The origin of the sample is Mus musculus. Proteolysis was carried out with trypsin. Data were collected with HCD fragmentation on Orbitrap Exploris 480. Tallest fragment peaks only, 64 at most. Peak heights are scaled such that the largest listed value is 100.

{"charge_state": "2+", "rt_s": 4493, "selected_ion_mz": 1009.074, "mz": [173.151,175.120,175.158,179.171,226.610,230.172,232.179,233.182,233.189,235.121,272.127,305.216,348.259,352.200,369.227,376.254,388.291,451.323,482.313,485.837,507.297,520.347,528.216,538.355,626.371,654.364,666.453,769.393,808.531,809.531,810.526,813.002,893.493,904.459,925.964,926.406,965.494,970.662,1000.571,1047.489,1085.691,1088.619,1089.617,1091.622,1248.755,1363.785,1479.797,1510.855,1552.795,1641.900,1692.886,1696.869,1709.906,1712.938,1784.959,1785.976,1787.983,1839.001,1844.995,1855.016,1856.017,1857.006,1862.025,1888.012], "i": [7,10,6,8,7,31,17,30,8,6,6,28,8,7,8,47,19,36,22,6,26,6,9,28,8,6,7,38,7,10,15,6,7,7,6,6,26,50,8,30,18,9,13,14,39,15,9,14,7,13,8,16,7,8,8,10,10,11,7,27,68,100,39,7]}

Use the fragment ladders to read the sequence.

Precursor m/z 1009.074 at 2+ works out to 2016.133 Da neutral mass.

Reading the y ions from the C-terminus, with water plus a proton (19.018) as the start:
y1 451.323: +432.305 = K(+304.21)
y2 538.355: +87.032 = S
y3 970.662: +432.307 = K(+304.21)
y4 1085.691: +115.029 = D
y5 1248.755: +163.064 = Y
y6 1363.785: +115.030 = D
y7 1510.855: +147.070 = F
y8 1641.900: +131.045 = M
Step from the final y ion to the whole peptide (MH+): 375.24 = A with the terminal +304.21

In the b series, reading runs from the N-terminus and begins at a proton (1.007):
b1 376.254: +375.247 = A with the terminal +304.21
b2 507.297: +131.043 = M
b3 654.364: +147.067 = F
b4 769.393: +115.029 = D
b6 1047.489: +278.096 = a gap that could be D + Y, or F + M
b7 1479.797: +432.308 = K(+304.21)
Subtracting water and the last b ion from MH+: 519.33 = a gap that could be K(+304.21) + S

Sequence matched: (+304.21)-AMFDYDK(+304.21)SK(+304.21) (theoretical mass 2016.117 Da).

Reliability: 0.99
Identified fragments: 451.323: y1, 538.355: y2, 970.662: y3, 1085.691: y4, 1248.755: y5, 1363.785: y6, 1510.855: y7, 1641.900: y8, 376.254: b1, 507.297: b2, 654.364: b3, 769.393: b4, 1047.489: b6, 1479.797: b7, 520.347: y2-H2O, 348.259: a1, 626.371: a3, 305.216: tag ion